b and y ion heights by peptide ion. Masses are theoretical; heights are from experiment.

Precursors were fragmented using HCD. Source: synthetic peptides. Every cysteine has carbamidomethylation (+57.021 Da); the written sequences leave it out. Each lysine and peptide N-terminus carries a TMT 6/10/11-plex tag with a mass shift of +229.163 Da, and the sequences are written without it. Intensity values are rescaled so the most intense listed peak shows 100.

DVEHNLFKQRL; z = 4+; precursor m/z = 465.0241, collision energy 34
288.203 1 y2
345.197 33 b1
355.687 42 b4²⁺
387.263 7 y4²⁺
412.709 36 b5²⁺
416.262 14 y3
428.929 16 y8³⁺
444.266 35 b2
460.798 55 y5²⁺
469.251 7 b6²⁺
481.278 4 b8³⁺
504.966 2 y10³⁺
517.340 52 y6²⁺
523.964 3 b9³⁺
573.308 100 b3
574.361 92 y7²⁺
642.891 15 y8²⁺
707.412 3 y9²⁺
710.367 6 b4
920.588 1 y5

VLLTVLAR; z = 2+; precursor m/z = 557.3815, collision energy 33
175.119 100 y1
246.156 7 y2
329.239 64 b1
359.240 4 y3
442.323 24 b2
458.309 5 y4
555.407 20 b3
559.356 15 y5
656.454 26 b4
672.440 17 y6
755.523 36 b5
785.524 42 y7
868.607 23 b6
939.644 16 b7

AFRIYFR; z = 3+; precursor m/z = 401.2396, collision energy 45
175.119 100 y1
301.207 97 b1
302.692 47 b3²⁺
322.187 29 y2
448.276 33 b2
451.256 4 y6²⁺
485.251 41 y3
514.300 1 b6²⁺
598.335 28 y4
604.377 1 b3

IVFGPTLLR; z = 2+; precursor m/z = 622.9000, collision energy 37
175.119 75 y1
288.203 5 y2
343.254 74 b1
401.287 5 y3
442.323 58 b2
502.335 1 y4
589.391 38 b3
599.388 12 y5
646.413 60 b4
656.409 35 y6
743.465 2 b5
803.477 57 y7
844.513 57 b6
902.546 100 y8
957.597 29 b7
1070.681 18 b8